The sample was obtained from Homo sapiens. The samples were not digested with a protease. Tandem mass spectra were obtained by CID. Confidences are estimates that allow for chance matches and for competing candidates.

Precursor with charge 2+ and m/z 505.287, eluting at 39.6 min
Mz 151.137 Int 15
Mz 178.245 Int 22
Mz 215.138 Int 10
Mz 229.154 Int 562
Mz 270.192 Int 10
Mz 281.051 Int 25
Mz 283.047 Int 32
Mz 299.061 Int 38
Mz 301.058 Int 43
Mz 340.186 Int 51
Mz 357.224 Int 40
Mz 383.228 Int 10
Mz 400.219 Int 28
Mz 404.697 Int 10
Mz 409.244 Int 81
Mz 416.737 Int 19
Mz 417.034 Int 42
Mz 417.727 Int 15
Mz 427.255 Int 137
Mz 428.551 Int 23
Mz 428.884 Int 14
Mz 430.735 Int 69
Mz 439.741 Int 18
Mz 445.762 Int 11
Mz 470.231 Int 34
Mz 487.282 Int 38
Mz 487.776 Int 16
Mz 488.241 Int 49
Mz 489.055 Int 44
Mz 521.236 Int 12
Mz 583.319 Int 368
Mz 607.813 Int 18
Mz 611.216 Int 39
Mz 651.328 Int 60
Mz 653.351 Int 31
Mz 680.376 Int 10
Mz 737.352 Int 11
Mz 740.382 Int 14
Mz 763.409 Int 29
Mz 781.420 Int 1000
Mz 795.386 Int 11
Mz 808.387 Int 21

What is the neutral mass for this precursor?
The value is 1008.559 Da, the product of (m/z − 1.00728) and 2.

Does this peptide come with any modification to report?
Modifications to report: none.

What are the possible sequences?
RLSPEPTPL - 99%

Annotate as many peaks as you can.
y2 229.15 | y4 427.26 | y6 653.35 | y7 740.38 | b2 270.19 | b3 357.22 | b5 583.32 | b6 680.38 | b7 781.42 | b8++ 439.74 | y4-H2O 409.24 | b7-H2O 763.41 | b8-H2O++ 430.74

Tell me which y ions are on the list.
y2, y4, y6 and y7.

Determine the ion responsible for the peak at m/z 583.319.
m/z 583.319 is labelled b5, which refers to the first 5 residues (RLSPE), charge 1+.

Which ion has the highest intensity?
m/z: 781.420 | Ion: b7 | Description: the first 7 residues (RLSPEPT), charge 1+

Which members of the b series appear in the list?
b2, b3, b5, b6, b7 and b8.